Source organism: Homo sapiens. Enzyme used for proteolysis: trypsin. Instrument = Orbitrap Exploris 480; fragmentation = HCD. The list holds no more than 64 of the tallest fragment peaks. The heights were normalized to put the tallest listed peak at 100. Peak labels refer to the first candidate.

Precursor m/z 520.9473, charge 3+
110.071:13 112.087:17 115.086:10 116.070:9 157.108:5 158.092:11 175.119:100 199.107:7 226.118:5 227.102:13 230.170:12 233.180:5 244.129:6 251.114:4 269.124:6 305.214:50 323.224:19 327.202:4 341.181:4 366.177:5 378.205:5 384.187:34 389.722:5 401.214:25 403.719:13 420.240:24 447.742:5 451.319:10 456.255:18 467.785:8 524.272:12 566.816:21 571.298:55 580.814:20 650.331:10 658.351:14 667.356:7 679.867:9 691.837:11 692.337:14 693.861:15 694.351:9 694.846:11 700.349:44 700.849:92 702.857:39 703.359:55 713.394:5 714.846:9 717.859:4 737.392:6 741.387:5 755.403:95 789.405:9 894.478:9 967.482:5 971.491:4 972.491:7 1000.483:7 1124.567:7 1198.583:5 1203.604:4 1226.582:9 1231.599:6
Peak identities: 175.12 [y1 +R], 401.21 [y3 +PE], 658.35 [y6 +SGI], 755.40 [y7 +P], 378.21 [y7++], 456.26 [y8++ +R], 571.30 [y10++ +SE(me)], 420.24 [b1 +(tmtpro)-D], 650.33 [b3 +SE(me)], 403.72 [b4++ +R], 524.27 [b7++ +PSG], 580.81 [b8++ +I], 693.86 [b10++ +PE], 157.11 [y1-H2O], 158.09 [y1-NH3], 384.19 [y3-NH3], 737.39 [y7-H2O], 894.48 [y8-NH3], 447.74 [y8-NH3++], 1124.57 [y10-NH3], 789.41 [b4-NH3], 199.11 [internal PE-CO], 227.10 [internal PE], 112.09 [R-NH3 immonium], 305.21 [tag ion]
Ranked matches: {"(tmtpro)-DSE(me)RPSGIPER": 0.90}
Modified residues: a TMTpro tag on the N-terminus and methylation on E3; Elemental formula: C59[13C]7H110N18[15N]2O23; Precursor error: -1.8 ppm; Backbone bonds with an ion: 7 of 10; Residues the ladder does not order: S2-E3, S6-G7, P9-E10